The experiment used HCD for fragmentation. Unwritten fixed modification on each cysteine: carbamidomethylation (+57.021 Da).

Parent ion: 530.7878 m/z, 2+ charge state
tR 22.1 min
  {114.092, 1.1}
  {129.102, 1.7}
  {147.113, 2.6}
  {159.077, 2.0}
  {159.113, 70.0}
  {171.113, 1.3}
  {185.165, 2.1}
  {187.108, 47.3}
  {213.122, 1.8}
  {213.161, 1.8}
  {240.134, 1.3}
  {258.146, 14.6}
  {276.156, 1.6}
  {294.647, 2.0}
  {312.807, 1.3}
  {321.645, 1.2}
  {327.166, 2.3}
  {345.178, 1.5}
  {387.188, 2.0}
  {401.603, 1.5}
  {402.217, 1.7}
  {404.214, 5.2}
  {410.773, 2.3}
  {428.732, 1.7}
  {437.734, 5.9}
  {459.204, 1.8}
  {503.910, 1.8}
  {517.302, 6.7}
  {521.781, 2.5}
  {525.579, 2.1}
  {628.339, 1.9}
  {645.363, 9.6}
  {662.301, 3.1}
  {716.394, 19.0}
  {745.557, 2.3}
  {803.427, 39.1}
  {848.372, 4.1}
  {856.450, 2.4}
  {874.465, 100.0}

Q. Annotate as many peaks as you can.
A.
| m/z | ion |
|---|---|
| 147.113 | y1 |
| 276.156 | y2 |
| 404.214 | y3 |
| 517.302 | y4 |
| 645.363 | y5 |
| 716.394 | y6 |
| 803.427 | y7 |
| 402.217 | y7^2 |
| 874.465 | y8 |
| 437.734 | y8^2 |
| 187.108 | b2 |
| 258.146 | b3 |
| 345.178 | b4 |
| 129.102 | y1-H2O |
| 387.188 | y3-NH3 |
| 856.450 | y8-H2O |
| 428.732 | y8-H2O^2 |
| 240.134 | b3-H2O |
| 327.166 | b4-H2O |
| 159.113 | a2 |
| 521.781 | precursor-H2O^2 |
| 159.077 | internal AS |
| 171.113 | internal VA |

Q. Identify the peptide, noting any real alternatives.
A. SVASAQLQEK
Probability correct: 0.99